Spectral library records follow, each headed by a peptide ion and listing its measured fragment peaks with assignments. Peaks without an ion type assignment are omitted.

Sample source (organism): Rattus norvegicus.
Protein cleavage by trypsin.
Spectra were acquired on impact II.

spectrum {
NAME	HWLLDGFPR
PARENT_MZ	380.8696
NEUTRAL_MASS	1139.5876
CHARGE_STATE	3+
n	m/z	RA [%]	Ion
1	255.148	100	y2-NH3
2	419.218	53	b3-H2O
3	476.259	44	y4
4	437.223	40	b3
5	591.281	15	y5
6	324.144	14	b2
7	272.172	11	y2
8	722.365	7	b6
}
Assignment confidence: 99%

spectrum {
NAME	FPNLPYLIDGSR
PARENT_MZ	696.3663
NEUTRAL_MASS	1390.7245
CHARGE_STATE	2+
n	m/z	RA [%]	Ion
1	920.482	100	y8
2	359.171	26	b3
3	444.259	20	a4
4	1391.728	19	precursor
5	472.254	18	b4
6	212.102	15	int PN
7	1147.604	12	y10
8	325.185	12	int PNL
9	319.170	8	y3
10	823.423	8	y7
11	547.275	7	y5
12	622.836	5	y11^2
13	245.129	5	b2
14	660.364	4	y6
15	217.132	4	a2
16	602.313	3	int PYLID
17	1033.569	3	y9
18	434.192	3	y4
19	460.744	2	y8^2
20	687.853	2	precursor-NH3^2
21	517.286	2	y9^2
22	374.204	1	int LPY
23	845.461	1	b7
}
Assignment confidence: 99%

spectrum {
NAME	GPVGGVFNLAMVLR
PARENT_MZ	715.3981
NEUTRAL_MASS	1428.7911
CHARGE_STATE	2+
n	m/z	RA [%]	Ion
1	1176.653	100	y11
2	963.540	75	y8
3	1119.630	30	y10
4	439.263	30	a6
5	1429.788	29	precursor
6	816.470	29	y7
7	1275.720	28	y12
8	589.349	24	y5
9	467.260	21	b6
10	368.194	18	b5
11	254.151	16	b3
12	702.435	15	y6
13	311.172	13	b4
14	226.154	11	a3
15	340.197	10	a5
16	1062.601	10	y9
17	518.312	8	y4
18	410.238	7	int PVGGV
19	387.271	5	y3
20	214.117	5	int VGG
21	288.204	5	y2
22	236.137	5	b3-H2O
23	175.120	4	y1
24	283.175	3	a4
25	686.884	3	y13^2
26	824.423	3	b9-NH3
}
Assignment confidence: 99%